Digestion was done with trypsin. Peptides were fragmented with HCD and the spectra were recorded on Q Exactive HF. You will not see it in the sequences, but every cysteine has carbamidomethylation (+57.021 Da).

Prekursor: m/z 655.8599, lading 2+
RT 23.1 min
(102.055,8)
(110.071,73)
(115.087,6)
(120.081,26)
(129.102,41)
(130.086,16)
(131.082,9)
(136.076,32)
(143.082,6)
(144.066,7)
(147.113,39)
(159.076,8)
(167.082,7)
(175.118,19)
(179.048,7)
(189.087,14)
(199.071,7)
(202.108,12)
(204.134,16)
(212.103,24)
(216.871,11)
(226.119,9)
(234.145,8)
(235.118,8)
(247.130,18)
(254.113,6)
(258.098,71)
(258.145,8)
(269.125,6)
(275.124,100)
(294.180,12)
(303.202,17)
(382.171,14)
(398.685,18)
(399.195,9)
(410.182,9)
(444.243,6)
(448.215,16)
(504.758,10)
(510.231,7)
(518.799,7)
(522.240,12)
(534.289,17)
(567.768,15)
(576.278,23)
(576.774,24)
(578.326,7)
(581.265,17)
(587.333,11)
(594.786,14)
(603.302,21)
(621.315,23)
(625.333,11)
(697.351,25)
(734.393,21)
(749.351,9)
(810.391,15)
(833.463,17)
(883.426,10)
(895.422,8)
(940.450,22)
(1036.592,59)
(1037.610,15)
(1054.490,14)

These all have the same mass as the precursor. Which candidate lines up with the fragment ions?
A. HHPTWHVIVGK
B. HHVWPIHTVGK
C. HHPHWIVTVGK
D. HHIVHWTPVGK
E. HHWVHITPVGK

Candidate A: HHPTWHVIVGK. Matching the b and y ions to the spectrum gives 11 for A, 8 for B, 8 for C, 8 for D and 8 for E.

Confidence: 99%
Identified fragments: 147.113 is y1+, 204.134 is y2+, 303.202 is y3+, 1036.592 is y9+, 518.799 is y9++, 587.333 is y10++, 275.124 is b2+, 398.685 is b6++, 895.422 is b7+, 448.215 is b7++, 504.758 is b8++, 129.102 is y1-H2O+, 130.086 is y1-NH3+, 578.326 is y10-H2O++, 247.130 is a2+, 621.315 is int(PTWHV), 734.393 is int(PTWHVI), 110.071 is imm. H